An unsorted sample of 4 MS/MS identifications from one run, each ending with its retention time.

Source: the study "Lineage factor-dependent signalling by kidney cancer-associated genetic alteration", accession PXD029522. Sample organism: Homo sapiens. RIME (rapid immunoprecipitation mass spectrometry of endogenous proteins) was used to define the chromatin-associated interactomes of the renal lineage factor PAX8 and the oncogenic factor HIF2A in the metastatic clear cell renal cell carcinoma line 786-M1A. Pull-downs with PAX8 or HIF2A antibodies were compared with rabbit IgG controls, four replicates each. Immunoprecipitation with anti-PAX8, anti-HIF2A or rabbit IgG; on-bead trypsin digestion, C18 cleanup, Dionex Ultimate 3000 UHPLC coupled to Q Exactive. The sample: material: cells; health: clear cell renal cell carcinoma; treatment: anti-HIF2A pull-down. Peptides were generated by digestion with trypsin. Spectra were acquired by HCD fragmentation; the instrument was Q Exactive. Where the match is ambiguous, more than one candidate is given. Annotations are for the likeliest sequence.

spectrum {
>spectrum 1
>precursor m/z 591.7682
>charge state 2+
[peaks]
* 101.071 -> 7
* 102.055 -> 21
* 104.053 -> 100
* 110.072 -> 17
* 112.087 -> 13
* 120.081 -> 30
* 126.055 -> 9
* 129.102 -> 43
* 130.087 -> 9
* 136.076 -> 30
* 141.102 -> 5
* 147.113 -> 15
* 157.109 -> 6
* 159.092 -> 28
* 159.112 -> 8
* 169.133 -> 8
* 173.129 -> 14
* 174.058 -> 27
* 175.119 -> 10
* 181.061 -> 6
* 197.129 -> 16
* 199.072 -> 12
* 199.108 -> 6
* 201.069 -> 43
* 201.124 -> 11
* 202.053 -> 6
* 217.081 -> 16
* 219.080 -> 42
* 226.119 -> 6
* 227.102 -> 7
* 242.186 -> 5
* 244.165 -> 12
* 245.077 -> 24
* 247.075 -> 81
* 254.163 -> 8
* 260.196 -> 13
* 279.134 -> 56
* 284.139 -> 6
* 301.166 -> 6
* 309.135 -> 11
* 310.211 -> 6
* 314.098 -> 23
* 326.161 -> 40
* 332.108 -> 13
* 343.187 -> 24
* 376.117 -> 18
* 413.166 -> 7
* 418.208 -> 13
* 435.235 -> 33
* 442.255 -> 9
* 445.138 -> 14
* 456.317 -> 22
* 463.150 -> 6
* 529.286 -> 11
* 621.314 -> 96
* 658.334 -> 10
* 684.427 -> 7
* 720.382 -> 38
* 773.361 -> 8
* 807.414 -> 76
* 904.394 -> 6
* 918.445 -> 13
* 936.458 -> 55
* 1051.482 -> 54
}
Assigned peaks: 279.134 y2 +PY; 435.235 y3 +R; 621.314 y4 +W; 720.382 y5 +V; 807.414 y6 +S; 936.458 y7 +E; 1051.482 y8 +D; 247.075 b2 +MD; 376.117 b3 +E; 463.150 b4 +S; 904.394 b7 +VWR; 418.208 y3-17; 918.445 y7-18; 445.138 b4-18; 219.080 a2; 199.072 int. ES-18; 217.081 int. ES; 245.077 int. DE; 254.163 int. RP; 314.098 int. DES-18; 332.108 int. DES; 343.187 int. WR; 442.255 int. VWR; 529.286 int. SVWR; 102.055 immonium E; 104.053 immonium M; 112.087 immonium R-17; 136.076 immonium Y; 159.092 immonium W
ID: MDESVWRPY
ID confidence: 99%
tR = 45.3 min

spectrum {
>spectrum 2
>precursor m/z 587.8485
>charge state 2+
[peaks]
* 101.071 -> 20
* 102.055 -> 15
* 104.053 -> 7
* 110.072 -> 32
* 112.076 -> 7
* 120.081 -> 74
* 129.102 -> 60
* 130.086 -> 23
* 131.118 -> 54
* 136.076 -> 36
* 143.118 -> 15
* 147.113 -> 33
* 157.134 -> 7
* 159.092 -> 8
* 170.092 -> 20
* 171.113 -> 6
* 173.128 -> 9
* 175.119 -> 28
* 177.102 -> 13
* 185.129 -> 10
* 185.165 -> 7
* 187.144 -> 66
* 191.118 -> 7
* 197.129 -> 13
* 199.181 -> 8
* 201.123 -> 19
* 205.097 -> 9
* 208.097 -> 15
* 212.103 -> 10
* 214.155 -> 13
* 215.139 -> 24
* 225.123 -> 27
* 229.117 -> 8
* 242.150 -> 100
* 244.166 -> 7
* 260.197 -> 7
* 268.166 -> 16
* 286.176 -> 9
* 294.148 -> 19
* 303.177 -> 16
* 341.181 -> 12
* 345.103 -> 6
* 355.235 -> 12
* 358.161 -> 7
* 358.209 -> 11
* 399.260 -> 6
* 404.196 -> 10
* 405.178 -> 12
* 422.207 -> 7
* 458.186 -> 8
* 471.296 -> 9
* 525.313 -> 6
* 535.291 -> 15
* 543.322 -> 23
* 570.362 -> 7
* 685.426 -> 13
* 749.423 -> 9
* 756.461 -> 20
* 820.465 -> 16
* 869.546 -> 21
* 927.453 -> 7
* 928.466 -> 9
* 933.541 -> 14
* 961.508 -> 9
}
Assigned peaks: 147.113 y1 +K; 294.148 y2 +M(ox); 422.207 y3 +Q; 535.291 y4 +L; 749.423 y6 +TL; 820.465 y7 +A; 933.541 y8 +I; 242.150 b2 +LQ; 355.235 b3 +I; 129.102 y1-18; 130.086 y1-17; 358.209 y3-64; 404.196 y3-18; 405.178 y3-17; 471.296 y4-64; 685.426 y6-64; 756.461 y7-64; 869.546 y8-64; 225.123 b2-17; 214.155 a2; 268.166 int. IAT-18; 286.176 int. IAT; 399.260 int. IATL; 101.071 immonium Q; 104.053 immonium M
ID: LQIATLLQM(ox)K
ID confidence: 99%
tR = 50.2 min

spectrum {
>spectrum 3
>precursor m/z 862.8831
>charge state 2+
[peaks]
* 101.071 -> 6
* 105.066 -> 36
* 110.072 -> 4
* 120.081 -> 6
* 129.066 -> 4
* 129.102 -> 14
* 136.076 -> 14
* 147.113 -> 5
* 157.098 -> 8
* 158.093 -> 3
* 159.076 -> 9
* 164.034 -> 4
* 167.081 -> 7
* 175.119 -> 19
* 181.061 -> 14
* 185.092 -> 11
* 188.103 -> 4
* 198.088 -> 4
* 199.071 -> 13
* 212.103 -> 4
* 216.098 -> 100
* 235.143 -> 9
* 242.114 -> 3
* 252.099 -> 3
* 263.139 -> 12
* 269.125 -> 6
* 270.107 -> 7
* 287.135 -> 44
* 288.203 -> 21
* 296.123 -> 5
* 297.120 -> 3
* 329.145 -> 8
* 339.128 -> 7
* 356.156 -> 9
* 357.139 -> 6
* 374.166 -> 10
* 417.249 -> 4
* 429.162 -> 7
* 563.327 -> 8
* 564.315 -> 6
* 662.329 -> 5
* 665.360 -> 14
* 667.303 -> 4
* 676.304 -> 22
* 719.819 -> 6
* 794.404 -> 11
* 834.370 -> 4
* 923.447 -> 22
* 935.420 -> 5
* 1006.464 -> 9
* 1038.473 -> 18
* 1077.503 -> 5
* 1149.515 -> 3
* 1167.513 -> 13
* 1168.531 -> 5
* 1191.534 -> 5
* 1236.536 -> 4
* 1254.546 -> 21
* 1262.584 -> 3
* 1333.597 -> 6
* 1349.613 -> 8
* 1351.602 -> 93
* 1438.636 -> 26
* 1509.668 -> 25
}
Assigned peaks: 175.119 y1 +R; 288.203 y2 +L; 417.249 y3 +E; 564.315 y4 +F; 665.360 y5 +T; 794.404 y6 +E; 923.447 y7 +E; 1038.473 y8 +D; 1167.513 y9 +E; 1254.546 y10 +S; 1351.602 y11 +P; 676.304 y11^2; 1438.636 y12 +S; 719.819 y12^2; 1509.668 y13 +A; 216.098 b2 +SQ; 287.135 b3 +A; 374.166 b4 +S; 158.093 y1-17; 1149.515 y9-18; 1236.536 y10-18; 1333.597 y11-18; 667.303 y11-18^2; 198.088 b2-18; 199.071 b2-17; 269.125 b3-18; 270.107 b3-17; 356.156 b4-18; 357.139 b4-17; 188.103 a2; 157.098 int. SP-28; 159.076 int. AS; 167.081 int. SP-18; 185.092 int. SP; 429.162 int. PSED; 101.071 immonium Q; 120.081 immonium F
ID: SQASPSEDEETFELR
ID confidence: 99%
tR = 37.8 min

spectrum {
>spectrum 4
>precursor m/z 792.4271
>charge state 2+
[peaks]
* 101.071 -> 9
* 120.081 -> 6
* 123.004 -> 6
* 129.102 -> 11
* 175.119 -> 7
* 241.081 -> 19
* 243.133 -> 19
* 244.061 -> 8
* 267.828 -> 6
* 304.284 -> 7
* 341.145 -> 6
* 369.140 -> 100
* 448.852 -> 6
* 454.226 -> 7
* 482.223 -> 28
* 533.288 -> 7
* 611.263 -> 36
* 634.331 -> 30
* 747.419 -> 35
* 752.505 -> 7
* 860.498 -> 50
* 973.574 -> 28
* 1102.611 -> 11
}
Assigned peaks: 175.119 y1 +R; 533.288 y4 +NLM; 634.331 y5 +T; 747.419 y6 +I; 860.498 y7 +L; 973.574 y8 +L; 1102.611 y9 +E; 241.081 b2 +(pyro)-QE; 369.140 b3 +Q; 482.223 b4 +L; 611.263 b5 +E; 341.145 a3; 454.226 a4; 243.133 int. LE; 101.071 immonium Q
ID: (pyro)-QEQLELLITNLMR
ID confidence: 99%
tR = 99.7 min